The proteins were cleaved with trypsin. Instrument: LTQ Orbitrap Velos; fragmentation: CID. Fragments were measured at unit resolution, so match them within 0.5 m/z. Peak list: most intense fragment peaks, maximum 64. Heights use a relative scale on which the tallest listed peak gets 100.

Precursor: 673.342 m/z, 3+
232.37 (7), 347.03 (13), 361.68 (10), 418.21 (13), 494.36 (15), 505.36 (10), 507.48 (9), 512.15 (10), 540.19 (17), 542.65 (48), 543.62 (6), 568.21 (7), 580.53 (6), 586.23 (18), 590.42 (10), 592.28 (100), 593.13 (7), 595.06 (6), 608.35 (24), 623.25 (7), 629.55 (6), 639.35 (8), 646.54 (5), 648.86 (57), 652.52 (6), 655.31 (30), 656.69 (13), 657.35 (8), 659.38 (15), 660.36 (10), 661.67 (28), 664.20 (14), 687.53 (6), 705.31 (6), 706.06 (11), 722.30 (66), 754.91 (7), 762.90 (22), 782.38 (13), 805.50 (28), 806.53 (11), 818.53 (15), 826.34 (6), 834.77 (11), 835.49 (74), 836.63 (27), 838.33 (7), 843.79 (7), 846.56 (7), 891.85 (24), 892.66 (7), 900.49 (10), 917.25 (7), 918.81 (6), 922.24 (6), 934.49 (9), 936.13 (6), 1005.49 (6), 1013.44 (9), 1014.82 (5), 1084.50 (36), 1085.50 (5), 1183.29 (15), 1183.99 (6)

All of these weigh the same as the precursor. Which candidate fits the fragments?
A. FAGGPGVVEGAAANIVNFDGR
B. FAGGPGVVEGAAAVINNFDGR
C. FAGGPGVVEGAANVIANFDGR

Selected: B, FAGGPGVVEGAAAVINNFDGR.

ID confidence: high, 99%
Fragment ions: y(3) 347.03; y(4) 494.36; y(5) 608.35; y(6) 722.30; y(6)++ 361.68; y(7) 835.49; y(7)++ 418.21; y(8) 934.49; y(9) 1005.49; y(19)++ 900.49; y(20)++ 936.13; b(7) 586.23; b(12) 1013.44; b(12)++ 507.48; b(13) 1084.50; b(13)++ 542.65; b(14)++ 592.28; b(15)++ 648.86; b(16)++ 706.06; b(17)++ 762.90; y(6)-NH3 705.31; b(7)-H2O 568.21; a(8) 657.35; b(13) M+1 1085.50